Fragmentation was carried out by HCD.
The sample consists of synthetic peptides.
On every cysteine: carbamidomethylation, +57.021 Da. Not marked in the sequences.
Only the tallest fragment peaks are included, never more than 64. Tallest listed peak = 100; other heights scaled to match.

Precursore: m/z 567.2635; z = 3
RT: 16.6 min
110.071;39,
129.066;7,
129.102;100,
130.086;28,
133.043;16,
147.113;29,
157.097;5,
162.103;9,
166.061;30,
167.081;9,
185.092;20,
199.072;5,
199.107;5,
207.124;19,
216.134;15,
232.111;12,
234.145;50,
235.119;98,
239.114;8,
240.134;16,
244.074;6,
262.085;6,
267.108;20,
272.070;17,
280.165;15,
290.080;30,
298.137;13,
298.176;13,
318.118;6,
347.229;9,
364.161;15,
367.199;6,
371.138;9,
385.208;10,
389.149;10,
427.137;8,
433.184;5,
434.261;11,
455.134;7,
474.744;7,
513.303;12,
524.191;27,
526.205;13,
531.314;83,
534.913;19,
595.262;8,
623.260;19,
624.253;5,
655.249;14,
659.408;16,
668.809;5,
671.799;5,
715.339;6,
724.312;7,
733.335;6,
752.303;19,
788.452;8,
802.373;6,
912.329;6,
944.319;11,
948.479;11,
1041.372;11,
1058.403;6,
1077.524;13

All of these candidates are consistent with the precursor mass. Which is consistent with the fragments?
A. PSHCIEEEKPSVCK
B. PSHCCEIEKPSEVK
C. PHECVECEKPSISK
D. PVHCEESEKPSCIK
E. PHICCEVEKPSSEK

Candidate C. Counting the matched b and y ions gives 5 for A, 2 for B, 19 for C, 6 for D and 3 for E.

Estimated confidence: very strong, 99%
Peak identities: 147.113 -> y1 +K; 234.145 -> y2 +S; 347.229 -> y3 +I; 434.261 -> y4 +S; 531.314 -> y5 +P; 659.408 -> y6 +K; 788.452 -> y7 +E; 948.479 -> y8 +C; 474.744 -> y8++; 1077.524 -> y9 +E; 668.809 -> y11++ +CV; 733.335 -> y12++ +E; 534.913 -> y13+++ +H; 235.119 -> b2 +PH; 364.161 -> b3 +E; 524.191 -> b4 +C; 623.260 -> b5 +V; 752.303 -> b6 +E; 912.329 -> b7 +C; 1041.372 -> b8 +E; 129.102 -> y1-H2O; 130.086 -> y1-NH3; 216.134 -> y2-H2O; 513.303 -> y5-H2O; 207.124 -> a2; 595.262 -> a5; 724.312 -> a6; 157.097 -> PS-CO internal; 167.081 -> PS-H2O internal; 185.092 -> PS internal; 239.114 -> HE-CO internal; 262.085 -> EC-CO internal; 267.108 -> HE internal; 272.070 -> EC-H2O internal; 280.165 -> PSI-H2O internal; 290.080 -> EC internal; 298.176 -> PSI internal; 371.138 -> ECV-H2O internal; 385.208 -> PSIS internal; 389.149 -> ECV internal; 427.137 -> HEC internal; 526.205 -> HECV internal; 110.071 -> H immonium; 133.043 -> C(cam) immonium